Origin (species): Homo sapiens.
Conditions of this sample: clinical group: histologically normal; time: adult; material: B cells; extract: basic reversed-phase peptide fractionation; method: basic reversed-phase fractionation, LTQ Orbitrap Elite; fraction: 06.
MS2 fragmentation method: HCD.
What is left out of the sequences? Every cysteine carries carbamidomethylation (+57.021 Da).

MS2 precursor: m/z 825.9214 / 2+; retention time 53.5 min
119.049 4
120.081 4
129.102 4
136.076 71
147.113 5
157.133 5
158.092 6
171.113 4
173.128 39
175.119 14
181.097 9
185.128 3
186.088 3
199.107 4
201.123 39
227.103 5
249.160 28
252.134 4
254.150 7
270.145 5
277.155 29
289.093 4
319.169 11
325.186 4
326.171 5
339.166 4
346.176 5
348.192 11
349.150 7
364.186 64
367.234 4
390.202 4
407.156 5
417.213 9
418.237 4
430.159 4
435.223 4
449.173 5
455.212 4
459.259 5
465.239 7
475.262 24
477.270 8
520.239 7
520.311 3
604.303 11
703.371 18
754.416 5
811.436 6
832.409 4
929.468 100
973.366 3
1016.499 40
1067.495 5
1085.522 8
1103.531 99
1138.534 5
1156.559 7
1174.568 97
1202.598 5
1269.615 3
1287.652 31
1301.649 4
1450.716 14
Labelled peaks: 929.47 (y(9)) | 1103.53 (y(11)) | 1174.57 (y(12)) | 136.08 (Y immonium) | 364.19 (b(3)) | 1016.50 (y(10)) | 173.13 (a(2)) | 201.12 (b(2)) | 1287.65 (y(13)) | 277.16 (IY internal) | 249.16 (IY-CO internal) | 475.26 (y(5)) | 703.37 (y(7)) | 1450.72 (y(14)) | 175.12 (y(1)) | 319.17 (y(3)) | 348.19 (YLA internal) | 604.30 (y(6)) | 477.27 (b(4)) | 1085.52 (y(11)-H2O) | 465.24 (y(9)(2+)) | 1156.56 (y(12)-H2O) | 158.09 (y(1)-NH3) | 346.18 (b(3)-H2O) | 227.10 (PE internal) | 326.17 (PEV internal) | 157.13 (LA-CO internal) | 459.26 (b(4)-H2O) | 832.41 (y(8)) | 435.22 (YLAS internal) | 418.24 (y(4)) | 199.11 (PE-CO internal) | 455.21 (PEVE internal) | 185.13 (LA internal)
Peptide: SIYLASSPEVEGVSGR
Posterior probability: 99%
Modified residues: none | Formula: C71H115N19O26 | Calculated monoisotopic mass: 1649.8261 Da | From protein: Retinol dehydrogenase 14 (RDH14, Q9HBH5) | Residues: 286-301